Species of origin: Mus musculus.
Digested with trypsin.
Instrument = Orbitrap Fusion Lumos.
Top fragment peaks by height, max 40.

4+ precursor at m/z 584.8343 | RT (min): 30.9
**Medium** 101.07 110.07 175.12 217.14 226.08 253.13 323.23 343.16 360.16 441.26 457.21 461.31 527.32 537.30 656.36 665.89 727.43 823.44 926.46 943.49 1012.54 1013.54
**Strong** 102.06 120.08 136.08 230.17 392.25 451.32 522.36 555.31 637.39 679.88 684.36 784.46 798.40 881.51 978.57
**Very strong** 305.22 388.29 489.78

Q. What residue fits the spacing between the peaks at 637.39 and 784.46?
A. The two peaks differ by 147.07; this matches phenylalanine (F), residue mass 147.07.

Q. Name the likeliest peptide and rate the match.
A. [+304.2071]-SYENQK[+304.2071]PPFDAK[+304.2071] (firm)

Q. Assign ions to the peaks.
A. immonium Q 101.07 | immonium E 102.06 | immonium F 120.08 | immonium Y 136.08 | intact tag 305.22 | internal-PFD 360.16 | b1+ 392.25 | y5++ 441.26 | y1+ 451.32 | internal-PPFD 457.21 | y6++ 489.78 | y2+ 522.36 | a2+ 527.32 | b2-H2O+ 537.30 | b2+ 555.31 | y3+ 637.39 | a3+ 656.36 | b6++ 679.88 | b3+ 684.36 | y4+ 784.46 | b4+ 798.40 | y5+ 881.51 | b5+ 926.46 | y6+ 978.57

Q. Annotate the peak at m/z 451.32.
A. The ion at m/z 451.32 is y1+, corresponding to the last residue (K), charge 1+.